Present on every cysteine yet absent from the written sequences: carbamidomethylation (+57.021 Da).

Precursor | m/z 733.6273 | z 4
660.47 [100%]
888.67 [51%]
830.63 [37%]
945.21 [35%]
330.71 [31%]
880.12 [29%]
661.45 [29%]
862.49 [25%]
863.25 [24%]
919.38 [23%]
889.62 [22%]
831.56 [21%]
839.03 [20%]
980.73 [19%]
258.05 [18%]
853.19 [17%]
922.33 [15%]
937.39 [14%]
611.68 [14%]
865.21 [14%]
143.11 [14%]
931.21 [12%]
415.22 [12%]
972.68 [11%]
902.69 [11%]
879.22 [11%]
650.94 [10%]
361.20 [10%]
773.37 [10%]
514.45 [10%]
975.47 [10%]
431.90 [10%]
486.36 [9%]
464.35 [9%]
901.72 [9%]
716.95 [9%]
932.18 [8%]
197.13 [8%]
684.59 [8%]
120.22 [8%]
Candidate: WVSCNIYSTQDHAAAAIAAAGIPVFAVK
Confidence: 90%
Mods: only the fixed ones
Elemental formula: C133H203N35O38S
Calculated monoisotopic mass: 2930.4749 Da
Intensity explained: 51%
Bond coverage: 9 of 27
Source protein: Adenosylhomocysteinase (ahcY, A9VYP7)
Location: 76-103
Protein's organism: Methylorubrum extorquens
Fragment matches: 120.22 (F immonium), 330.71 (y6++), 464.35 (y4), 660.47 (y6), 661.45 (y6 isotope), 773.37 (y7), 830.63 (y8), 831.56 (y8 isotope), 853.19 (b15++), 888.67 (b16++), 901.72 (y9), 945.21 (b17++), 972.68 (y10), 980.73 (b18++)

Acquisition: The origin of the sample is Methylorubrum extorquens PA1. The sample: strain: PA1; material: bacterial cells. Protease for the digest: trypsin. For these measurements the instrument was Orbitrap Fusion and fragmentation was done by HCD. Fragment tolerance: 0.5 m/z.